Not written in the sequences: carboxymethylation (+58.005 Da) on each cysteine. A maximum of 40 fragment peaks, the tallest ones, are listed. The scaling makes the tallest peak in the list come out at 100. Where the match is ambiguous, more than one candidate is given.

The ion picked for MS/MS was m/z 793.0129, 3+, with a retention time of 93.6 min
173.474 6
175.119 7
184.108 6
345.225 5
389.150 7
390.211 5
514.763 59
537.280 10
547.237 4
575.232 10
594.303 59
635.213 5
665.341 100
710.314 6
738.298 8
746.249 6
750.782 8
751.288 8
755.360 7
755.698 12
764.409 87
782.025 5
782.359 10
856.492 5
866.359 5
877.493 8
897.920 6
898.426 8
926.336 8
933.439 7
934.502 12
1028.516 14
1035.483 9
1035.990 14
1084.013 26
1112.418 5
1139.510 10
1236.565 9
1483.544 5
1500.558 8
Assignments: y1 at 175.119, b4 at 389.150, y3 at 390.211, y4 at 537.280, a5 at 547.237, b5 at 575.232, y5 at 594.303, y6 at 665.341, b6 at 738.298, y7 at 764.409, b7 at 866.359, y8 at 877.493, b13-17 at 1483.544, b13 at 1500.558
Sequences that fit:
  AGMEWYQTCSNNGLVAGFQSR, 99%
Molecular formula: C101H149N29O34S2 | Calculated mass: 2376.0263 Da | Mass error: -4.0 ppm | Explained intensity: 54% | Bonds covered: 11 of 20 | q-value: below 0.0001 | Order taken from the database: A1-E4, T8-G13, Q19-S20

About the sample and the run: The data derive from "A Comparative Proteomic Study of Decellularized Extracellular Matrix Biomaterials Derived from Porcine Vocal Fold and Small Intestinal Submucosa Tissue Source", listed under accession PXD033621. The sample under study is from Sus scrofa. The peptides come from proteins digested with trypsin. Instrument used: Orbitrap Fusion.